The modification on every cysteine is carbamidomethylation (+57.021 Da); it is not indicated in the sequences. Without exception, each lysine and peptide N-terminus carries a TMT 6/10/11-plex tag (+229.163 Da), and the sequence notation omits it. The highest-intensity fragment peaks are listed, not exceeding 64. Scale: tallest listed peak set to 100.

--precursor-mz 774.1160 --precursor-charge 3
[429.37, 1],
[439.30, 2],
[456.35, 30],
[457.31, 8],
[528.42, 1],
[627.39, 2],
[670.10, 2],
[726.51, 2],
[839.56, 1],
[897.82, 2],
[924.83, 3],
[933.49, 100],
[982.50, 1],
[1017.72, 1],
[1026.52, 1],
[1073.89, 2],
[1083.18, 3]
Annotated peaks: 456.35 -> y4, 457.31 -> y4 13C, 528.42 -> b3, 627.39 -> b4, 726.51 -> b5, 839.56 -> b6, 924.83 -> b16-NH3²⁺, 933.49 -> b16²⁺
Assignment: AQVVVIGATNRPNSLDPALR
Estimated confidence: high
Modifications: only the fixed ones
Backbone bonds with an ion: 5 of 19
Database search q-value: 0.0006
Protein's organism: Paratrimastix pyriformis

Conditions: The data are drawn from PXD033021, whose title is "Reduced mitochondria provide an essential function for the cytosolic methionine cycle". Species of origin: Paratrimastix pyriformis. Sample details: material: cells; tmt channels: differential centrifugation subcellular fractions (LOPIT). Proteins were digested with trypsin. Fragmentation by CID; spectra measured on Orbitrap Fusion. Fragment tolerance: 0.5 m/z.